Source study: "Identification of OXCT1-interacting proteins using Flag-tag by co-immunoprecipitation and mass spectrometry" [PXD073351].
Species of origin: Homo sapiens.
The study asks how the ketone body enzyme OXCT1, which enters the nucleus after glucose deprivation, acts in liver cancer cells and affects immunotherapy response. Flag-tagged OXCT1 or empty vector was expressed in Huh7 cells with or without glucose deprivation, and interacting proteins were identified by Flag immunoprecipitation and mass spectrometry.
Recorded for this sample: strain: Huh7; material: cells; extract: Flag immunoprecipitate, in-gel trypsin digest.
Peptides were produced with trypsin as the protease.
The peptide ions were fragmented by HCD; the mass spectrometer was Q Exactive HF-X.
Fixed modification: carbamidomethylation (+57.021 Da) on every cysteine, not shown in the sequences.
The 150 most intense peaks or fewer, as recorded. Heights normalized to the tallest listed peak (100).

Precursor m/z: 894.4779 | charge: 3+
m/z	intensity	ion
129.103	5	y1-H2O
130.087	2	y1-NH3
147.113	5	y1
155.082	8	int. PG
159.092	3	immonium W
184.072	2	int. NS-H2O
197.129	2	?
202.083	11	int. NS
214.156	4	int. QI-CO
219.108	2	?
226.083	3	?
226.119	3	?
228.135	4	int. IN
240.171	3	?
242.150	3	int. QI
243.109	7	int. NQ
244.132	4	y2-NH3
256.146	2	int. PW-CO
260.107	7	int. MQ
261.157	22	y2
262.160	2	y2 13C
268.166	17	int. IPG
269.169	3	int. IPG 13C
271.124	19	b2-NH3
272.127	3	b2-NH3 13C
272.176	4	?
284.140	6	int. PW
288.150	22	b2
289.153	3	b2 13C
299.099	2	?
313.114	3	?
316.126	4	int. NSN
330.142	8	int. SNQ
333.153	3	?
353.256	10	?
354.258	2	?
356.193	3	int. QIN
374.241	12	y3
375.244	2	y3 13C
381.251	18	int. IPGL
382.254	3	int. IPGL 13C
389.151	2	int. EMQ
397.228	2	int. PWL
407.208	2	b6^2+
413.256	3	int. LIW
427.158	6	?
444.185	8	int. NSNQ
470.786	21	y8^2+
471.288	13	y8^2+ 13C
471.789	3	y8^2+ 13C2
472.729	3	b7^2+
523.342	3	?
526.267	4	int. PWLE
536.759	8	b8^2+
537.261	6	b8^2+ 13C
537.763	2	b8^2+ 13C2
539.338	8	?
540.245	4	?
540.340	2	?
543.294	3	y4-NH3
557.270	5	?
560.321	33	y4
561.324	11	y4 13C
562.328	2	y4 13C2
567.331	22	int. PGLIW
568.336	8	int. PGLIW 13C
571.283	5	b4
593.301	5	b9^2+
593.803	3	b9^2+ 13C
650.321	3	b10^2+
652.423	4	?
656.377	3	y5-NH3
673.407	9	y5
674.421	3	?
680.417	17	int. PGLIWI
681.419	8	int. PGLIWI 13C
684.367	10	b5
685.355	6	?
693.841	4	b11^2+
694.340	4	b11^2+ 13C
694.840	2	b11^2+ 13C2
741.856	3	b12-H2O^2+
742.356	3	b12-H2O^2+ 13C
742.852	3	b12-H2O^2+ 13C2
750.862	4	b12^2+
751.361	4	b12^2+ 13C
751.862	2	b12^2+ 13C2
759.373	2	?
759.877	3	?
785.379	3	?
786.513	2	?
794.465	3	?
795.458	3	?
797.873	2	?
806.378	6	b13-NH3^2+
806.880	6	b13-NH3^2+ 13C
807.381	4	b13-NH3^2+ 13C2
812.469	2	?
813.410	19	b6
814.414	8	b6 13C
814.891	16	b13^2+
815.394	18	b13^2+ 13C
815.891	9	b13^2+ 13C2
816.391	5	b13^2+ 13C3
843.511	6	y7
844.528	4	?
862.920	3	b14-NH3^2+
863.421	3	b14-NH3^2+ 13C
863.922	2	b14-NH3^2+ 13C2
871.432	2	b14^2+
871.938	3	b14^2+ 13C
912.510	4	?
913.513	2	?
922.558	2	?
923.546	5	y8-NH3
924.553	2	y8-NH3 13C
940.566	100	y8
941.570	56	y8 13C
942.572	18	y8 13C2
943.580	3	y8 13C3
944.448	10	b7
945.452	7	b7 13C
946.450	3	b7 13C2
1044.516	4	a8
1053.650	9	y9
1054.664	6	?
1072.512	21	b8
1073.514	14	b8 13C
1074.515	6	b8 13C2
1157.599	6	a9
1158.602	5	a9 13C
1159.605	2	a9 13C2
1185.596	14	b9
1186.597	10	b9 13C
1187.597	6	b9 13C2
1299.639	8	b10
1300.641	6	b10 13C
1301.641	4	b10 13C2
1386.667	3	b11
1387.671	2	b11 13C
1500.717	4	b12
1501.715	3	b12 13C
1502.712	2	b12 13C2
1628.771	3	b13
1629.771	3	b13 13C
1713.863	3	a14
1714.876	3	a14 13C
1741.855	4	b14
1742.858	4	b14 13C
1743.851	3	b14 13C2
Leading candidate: MRPWLEMQINSNQIPGLIWINK
How sure: 0.99
Close rivals: -
Source protein: Interferon regulatory factor 1 (IRF1, P10914) | Measured neutral mass: 2680.412 Da